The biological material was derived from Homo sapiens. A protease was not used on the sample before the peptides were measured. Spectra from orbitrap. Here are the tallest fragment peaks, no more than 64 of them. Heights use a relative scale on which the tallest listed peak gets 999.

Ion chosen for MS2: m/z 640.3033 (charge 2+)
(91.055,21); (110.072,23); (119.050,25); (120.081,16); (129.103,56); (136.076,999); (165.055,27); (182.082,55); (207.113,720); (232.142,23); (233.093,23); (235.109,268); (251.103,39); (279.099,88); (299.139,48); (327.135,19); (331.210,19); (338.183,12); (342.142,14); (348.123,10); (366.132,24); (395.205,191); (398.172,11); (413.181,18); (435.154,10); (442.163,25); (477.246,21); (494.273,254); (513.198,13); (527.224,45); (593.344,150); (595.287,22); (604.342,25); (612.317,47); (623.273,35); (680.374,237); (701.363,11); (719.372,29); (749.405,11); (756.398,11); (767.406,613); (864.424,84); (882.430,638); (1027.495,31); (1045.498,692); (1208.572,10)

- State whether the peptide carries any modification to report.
  No, none to report.

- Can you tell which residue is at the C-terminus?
  Residue: tyrosine (Y).

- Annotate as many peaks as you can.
  - 182.082: y1+
- 338.183: y2+
- 395.205: y3+
- 494.273: y4+
- 593.344: y5+
- 680.374: y6+
- 767.406: y7+
- 882.430: y8+
- 1045.498: y9+
- 1208.572: y10+
- 235.109: b2+
- 398.172: b3+
- 513.198: b4+
- 477.246: y4-NH3+
- 864.424: y8-H2O+
- 1027.495: y9-H2O+
- 207.113: a2+
- 251.103: internal YD-CO
- 279.099: internal YD
- 299.139: internal YY-CO
- 327.135: internal YY
- 348.123: internal YDS-H2O
- 366.132: internal YDS
- 442.163: internal YYD
- 136.076: imm. Y

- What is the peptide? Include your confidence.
  AYYDSSVVGRY
Confidence: secure

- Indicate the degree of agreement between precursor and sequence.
  The deviation from the calculated m/z of 640.3013 is +3.1 ppm.

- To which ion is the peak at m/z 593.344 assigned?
  m/z 593.344, ion y5+, the last 5 residues (VVGRY), charge 1+.

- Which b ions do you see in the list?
  b2, b3 and b4.

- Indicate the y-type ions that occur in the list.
  y1, y2, y3, y4, y5, y6, y7, y8, y9 and y10.